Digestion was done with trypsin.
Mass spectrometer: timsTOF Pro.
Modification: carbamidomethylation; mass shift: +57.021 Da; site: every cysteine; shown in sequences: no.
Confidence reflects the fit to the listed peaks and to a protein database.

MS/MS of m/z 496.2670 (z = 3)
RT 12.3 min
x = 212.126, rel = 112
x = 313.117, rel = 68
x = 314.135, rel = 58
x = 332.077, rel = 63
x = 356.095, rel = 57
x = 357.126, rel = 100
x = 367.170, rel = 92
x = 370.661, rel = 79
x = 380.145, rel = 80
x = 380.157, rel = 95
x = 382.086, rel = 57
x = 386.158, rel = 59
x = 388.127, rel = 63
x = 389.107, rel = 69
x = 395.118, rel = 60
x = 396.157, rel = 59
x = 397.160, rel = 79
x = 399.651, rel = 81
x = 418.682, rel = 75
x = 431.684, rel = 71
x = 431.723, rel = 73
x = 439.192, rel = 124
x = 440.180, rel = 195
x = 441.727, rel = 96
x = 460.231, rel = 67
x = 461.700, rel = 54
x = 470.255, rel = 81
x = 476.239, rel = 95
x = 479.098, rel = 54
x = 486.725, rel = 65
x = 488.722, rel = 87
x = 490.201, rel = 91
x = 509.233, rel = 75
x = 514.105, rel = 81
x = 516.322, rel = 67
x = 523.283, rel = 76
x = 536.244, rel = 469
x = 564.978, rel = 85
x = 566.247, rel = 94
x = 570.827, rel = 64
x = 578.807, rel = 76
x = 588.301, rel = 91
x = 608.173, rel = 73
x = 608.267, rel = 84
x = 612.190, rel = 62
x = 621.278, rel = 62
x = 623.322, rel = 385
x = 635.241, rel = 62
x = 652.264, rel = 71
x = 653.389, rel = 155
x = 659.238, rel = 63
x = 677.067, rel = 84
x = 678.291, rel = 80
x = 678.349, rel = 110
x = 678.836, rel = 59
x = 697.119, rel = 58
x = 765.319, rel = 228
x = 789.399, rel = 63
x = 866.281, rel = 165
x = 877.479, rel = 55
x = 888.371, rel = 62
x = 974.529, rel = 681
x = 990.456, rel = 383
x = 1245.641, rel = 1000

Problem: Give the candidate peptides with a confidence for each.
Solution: IQAEAPSHHVNKR
ID confidence: 99%

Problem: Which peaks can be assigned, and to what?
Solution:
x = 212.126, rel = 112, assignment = none
x = 313.117, rel = 68, assignment = none
x = 314.135, rel = 58, assignment = none
x = 332.077, rel = 63, assignment = none
x = 356.095, rel = 57, assignment = none
x = 357.126, rel = 100, assignment = none
x = 367.170, rel = 92, assignment = none
x = 370.661, rel = 79, assignment = none
x = 380.145, rel = 80, assignment = none
x = 380.157, rel = 95, assignment = none
x = 382.086, rel = 57, assignment = none
x = 386.158, rel = 59, assignment = none
x = 388.127, rel = 63, assignment = none
x = 389.107, rel = 69, assignment = none
x = 395.118, rel = 60, assignment = none
x = 396.157, rel = 59, assignment = none
x = 397.160, rel = 79, assignment = none
x = 399.651, rel = 81, assignment = none
x = 418.682, rel = 75, assignment = none
x = 431.684, rel = 71, assignment = none
x = 431.723, rel = 73, assignment = none
x = 439.192, rel = 124, assignment = none
x = 440.180, rel = 195, assignment = none
x = 441.727, rel = 96, assignment = none
x = 460.231, rel = 67, assignment = none
x = 461.700, rel = 54, assignment = none
x = 470.255, rel = 81, assignment = none
x = 476.239, rel = 95, assignment = none
x = 479.098, rel = 54, assignment = none
x = 486.725, rel = 65, assignment = none
x = 488.722, rel = 87, assignment = none
x = 490.201, rel = 91, assignment = none
x = 509.233, rel = 75, assignment = none
x = 514.105, rel = 81, assignment = none
x = 516.322, rel = 67, assignment = y4
x = 523.283, rel = 76, assignment = y9 2+
x = 536.244, rel = 469, assignment = none
x = 564.978, rel = 85, assignment = none
x = 566.247, rel = 94, assignment = none
x = 570.827, rel = 64, assignment = none
x = 578.807, rel = 76, assignment = y10-H2O 2+
x = 588.301, rel = 91, assignment = none
x = 608.173, rel = 73, assignment = none
x = 608.267, rel = 84, assignment = none
x = 612.190, rel = 62, assignment = none
x = 621.278, rel = 62, assignment = none
x = 623.322, rel = 385, assignment = y11 2+
x = 635.241, rel = 62, assignment = none
x = 652.264, rel = 71, assignment = none
x = 653.389, rel = 155, assignment = y5
x = 659.238, rel = 63, assignment = none
x = 677.067, rel = 84, assignment = none
x = 678.291, rel = 80, assignment = none
x = 678.349, rel = 110, assignment = y12-H2O 2+
x = 678.836, rel = 59, assignment = y12-NH3 2+
x = 697.119, rel = 58, assignment = none
x = 765.319, rel = 228, assignment = none
x = 789.399, rel = 63, assignment = none
x = 866.281, rel = 165, assignment = none
x = 877.479, rel = 55, assignment = y7
x = 888.371, rel = 62, assignment = none
x = 974.529, rel = 681, assignment = y8
x = 990.456, rel = 383, assignment = none
x = 1245.641, rel = 1000, assignment = y11

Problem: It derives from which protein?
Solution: Uncharacterized protein (CCNA_00111, A0A0H3C3T1), residues 227 to 239.

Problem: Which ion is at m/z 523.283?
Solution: That peak, m/z 523.283, is y9 2+: the last 9 residues (APSHHVNKR), charge 2+.